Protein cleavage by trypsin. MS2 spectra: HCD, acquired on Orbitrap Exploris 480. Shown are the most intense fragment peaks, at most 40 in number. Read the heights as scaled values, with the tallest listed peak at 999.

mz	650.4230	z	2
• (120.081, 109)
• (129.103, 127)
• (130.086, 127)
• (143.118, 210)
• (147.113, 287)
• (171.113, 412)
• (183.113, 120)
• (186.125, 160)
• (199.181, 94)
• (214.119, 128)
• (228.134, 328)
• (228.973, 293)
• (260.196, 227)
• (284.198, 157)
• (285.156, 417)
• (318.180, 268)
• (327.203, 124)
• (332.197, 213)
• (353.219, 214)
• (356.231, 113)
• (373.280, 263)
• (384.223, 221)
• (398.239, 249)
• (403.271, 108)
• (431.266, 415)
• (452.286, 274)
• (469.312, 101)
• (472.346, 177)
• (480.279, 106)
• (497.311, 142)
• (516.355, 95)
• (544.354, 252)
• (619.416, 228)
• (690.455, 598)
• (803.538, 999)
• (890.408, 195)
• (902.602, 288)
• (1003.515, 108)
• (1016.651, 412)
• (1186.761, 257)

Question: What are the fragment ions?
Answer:
ion	m/z
y1	147.113
y2	260.196
y3	373.280
y4	472.346
y5	619.416
y6	690.455
y7	803.538
y8	902.602
y9	1016.651
y11	1186.761
b2	171.113
b3	284.198
b4	398.239
b5	497.311
y1-H2O	129.103
y1-NH3	130.086
b5-NH3	480.279
a2	143.118
a5	469.312
internal NV-CO	186.125
internal NV	214.119
internal LN	228.134
internal GLN	285.156
internal AFV	318.180
internal LNV	327.203
internal LAF	332.197
internal GLNV	384.223
internal VLAF	431.266
immonium F	120.081

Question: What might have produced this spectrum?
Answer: IGLNVLAFVLIK, probability 0.99

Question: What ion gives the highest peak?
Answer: m/z 803.538 is labelled y7, which refers to the last 7 residues (LAFVLIK), charge 1+.

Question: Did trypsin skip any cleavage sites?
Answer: No, none.